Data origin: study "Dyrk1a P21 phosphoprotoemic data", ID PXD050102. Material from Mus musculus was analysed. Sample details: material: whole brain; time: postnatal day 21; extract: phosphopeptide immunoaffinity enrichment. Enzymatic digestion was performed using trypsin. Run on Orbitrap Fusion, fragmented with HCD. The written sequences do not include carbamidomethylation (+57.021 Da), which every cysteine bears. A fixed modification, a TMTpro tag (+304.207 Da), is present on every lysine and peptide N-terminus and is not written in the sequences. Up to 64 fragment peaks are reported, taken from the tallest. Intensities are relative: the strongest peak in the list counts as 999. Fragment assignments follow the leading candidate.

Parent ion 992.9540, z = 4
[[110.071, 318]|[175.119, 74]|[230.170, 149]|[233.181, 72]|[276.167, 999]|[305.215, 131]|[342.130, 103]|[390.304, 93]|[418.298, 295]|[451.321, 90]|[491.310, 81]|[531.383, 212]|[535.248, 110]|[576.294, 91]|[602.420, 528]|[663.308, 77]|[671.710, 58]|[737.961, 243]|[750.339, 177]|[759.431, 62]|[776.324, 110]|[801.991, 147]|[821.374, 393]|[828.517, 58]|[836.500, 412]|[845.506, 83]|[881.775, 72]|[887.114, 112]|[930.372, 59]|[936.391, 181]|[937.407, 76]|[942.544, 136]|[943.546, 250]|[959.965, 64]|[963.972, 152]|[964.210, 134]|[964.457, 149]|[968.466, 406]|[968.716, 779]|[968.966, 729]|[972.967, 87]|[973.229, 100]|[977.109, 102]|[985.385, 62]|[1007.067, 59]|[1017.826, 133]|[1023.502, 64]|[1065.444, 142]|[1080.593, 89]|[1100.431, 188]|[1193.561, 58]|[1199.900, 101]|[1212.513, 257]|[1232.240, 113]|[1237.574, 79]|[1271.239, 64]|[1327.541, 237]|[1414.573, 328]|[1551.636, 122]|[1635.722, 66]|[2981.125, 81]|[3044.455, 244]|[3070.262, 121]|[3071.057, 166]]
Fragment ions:
ion	m/z
y(1)	175.119
y(2)	276.167
y(5)	535.248
y(6)	663.308
y(7)	750.339
y(8)	821.374
y(10)	1065.444
y(11)	1212.513
y(12)	1327.541
y(13)	1414.573
y(14)	1551.636
y(14)^2	776.324
y(19)^2	1100.431
b(1)	418.298
b(2)	531.383
b(3)	602.420
b(5)	828.517
b(6)	943.546
b(8)^2	737.961
b(9)^2	801.991
y(17)-H2O^2	985.385
b(10)-H3PO4^2	836.500
b(12)-H3PO4^2	942.544
b(13)-H3PO4^2	1007.067
b(14)-H3PO4^2	1080.593
a(1)	390.304
prec-H3PO4^4	968.466
int(PED)	342.130
imm(H)	110.071
whole tag	305.215
prec-H3PO4^4 M+1	968.716
prec-H3PO4^4 M+2	968.966
Peptide candidates:
  LLAPEDVKQS[+79.9663]PDEFCHSDFEDASQGSDTR [99%]
Precursor error: -5.0 ppm; Cleavages seen: 19 of 28; From protein: BTB/POZ domain-containing protein KCTD16 (Kctd16, Q5DTY9); Position in protein: 121-149; Species: Mus musculus; Precursor neutral mass: 3967.787 Da; Order not shown by the fragments: P4-E5, V7-K8, P11-C15, E20-D21, G25-D27